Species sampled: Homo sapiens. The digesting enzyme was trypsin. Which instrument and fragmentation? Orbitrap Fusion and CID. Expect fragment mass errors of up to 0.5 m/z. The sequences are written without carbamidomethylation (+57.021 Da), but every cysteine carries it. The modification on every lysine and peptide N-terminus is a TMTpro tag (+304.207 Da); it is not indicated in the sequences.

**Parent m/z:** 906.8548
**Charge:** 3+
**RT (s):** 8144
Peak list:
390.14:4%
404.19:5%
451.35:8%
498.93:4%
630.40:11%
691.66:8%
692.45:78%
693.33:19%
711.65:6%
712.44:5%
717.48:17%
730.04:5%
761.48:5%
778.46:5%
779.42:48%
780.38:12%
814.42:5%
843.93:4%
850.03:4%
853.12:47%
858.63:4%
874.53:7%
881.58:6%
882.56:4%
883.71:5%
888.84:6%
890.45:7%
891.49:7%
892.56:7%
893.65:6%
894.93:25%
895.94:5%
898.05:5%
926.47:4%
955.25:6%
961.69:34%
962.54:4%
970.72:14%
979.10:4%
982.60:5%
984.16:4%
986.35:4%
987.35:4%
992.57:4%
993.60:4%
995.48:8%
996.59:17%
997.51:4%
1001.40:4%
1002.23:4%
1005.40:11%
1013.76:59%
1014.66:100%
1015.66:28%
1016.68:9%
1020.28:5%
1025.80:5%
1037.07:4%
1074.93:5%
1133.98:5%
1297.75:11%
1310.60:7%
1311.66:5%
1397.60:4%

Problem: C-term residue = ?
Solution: Lysine (K).

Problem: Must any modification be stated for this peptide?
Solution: Negative.

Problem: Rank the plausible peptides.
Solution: VLLSPSIPSVGQDQTLSPGSK
P(correct): 99%

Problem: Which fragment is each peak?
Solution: y1 = 451.35 | y4 = 692.45 | y5 = 779.42 | y14^2 = 853.12 | b1 = 404.19 | b3 = 630.40 | b4 = 717.48 | b7 = 1014.66 | b10 = 1297.75 | b16^2 = 970.72 | b17^2 = 1013.76 | y6-H2O = 874.53 | b7-H2O = 996.59 | b16-H2O^2 = 961.69 | b17-H2O^2 = 1005.40 | y4 iso1 = 693.33 | y5 iso1 = 780.38 | b7-H2O iso1 = 997.51 | b7 iso1 = 1015.66

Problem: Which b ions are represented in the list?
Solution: b1, b3, b4, b7, b10, b16 and b17.